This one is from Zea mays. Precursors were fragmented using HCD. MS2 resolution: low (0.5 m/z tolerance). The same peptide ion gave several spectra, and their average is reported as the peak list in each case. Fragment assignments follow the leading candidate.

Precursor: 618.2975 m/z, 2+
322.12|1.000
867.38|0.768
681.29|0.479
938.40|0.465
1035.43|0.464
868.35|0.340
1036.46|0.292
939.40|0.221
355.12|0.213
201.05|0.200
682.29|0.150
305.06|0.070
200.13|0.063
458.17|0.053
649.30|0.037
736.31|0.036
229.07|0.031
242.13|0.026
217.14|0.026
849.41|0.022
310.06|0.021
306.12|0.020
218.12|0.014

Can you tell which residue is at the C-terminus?
R, arginine.

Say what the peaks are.
322.12 y2, 681.29 y5, 867.38 y6, 938.40 y7, 1035.43 y8, 201.05 b2, 305.06 y2-NH3, 849.41 y6-H2O, 682.29 y5 isotope, 868.35 y6 isotope, 939.40 y7 isotope, 1036.46 y8 isotope

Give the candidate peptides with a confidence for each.
AEPAWMLDFR 99%

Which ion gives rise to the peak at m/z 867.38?
The signal at m/z 867.38 is annotated y6: the last 6 residues (WMLDFR), charge 1+.

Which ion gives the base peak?
You are looking at y2 at m/z 322.12, which corresponds to the last 2 residues (FR), charge 1+.